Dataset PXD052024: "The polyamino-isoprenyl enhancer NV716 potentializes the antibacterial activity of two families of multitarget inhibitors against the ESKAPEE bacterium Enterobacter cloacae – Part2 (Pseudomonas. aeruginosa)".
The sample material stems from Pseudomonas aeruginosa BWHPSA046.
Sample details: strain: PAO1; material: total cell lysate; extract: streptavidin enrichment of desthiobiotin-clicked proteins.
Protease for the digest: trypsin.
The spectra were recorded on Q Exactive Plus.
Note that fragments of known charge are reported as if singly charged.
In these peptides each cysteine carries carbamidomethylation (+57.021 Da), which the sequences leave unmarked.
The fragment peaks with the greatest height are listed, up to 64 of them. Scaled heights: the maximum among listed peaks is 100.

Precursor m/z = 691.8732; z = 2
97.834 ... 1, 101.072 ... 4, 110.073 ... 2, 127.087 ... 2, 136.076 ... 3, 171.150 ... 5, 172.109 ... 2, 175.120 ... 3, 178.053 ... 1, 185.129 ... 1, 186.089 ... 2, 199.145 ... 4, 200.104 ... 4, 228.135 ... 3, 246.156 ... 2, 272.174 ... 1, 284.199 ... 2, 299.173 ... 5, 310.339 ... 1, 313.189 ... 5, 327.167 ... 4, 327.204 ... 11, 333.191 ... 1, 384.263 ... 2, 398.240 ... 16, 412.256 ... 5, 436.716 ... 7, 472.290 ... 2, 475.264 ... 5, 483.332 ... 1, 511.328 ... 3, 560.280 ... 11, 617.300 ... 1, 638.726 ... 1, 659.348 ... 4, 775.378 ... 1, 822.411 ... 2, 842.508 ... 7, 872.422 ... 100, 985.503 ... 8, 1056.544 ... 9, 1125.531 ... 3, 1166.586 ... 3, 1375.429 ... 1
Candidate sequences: {"VVQALPGQDAASAR": 0.99}
PTMs: none; Molecular formula: C58H99N19O20; Calculated monoisotopic mass: 1381.7314 Da; Matched intensity: 81%; Backbone bonds with an ion: 9 of 13; From protein: ATP phosphoribosyltransferase regulatory subunit (hisZ, Q9HUM5); Species: Pseudomonas aeruginosa
Fragment assignments: 101.07 -> immonium Q | 171.15 -> a2 | 172.11 -> internal QA-CO | 175.12 -> y1 | 185.13 -> internal AL | 186.09 -> internal GQ | 199.15 -> b2 | 200.10 -> internal QA | 228.14 -> internal VQ | 246.16 -> y2 | 299.17 -> internal VQA | 313.19 -> internal QAL | 327.20 -> b3 | 333.19 -> y3 | 398.24 -> b4 | 412.26 -> internal VQAL | 436.72 -> y9 2+ | 475.26 -> y5 | 483.33 -> a5 | 511.33 -> b5 | 775.38 -> y8 | 872.42 -> y9 | 985.50 -> y10 | 1056.54 -> y11 | 1166.59 -> y12-H2O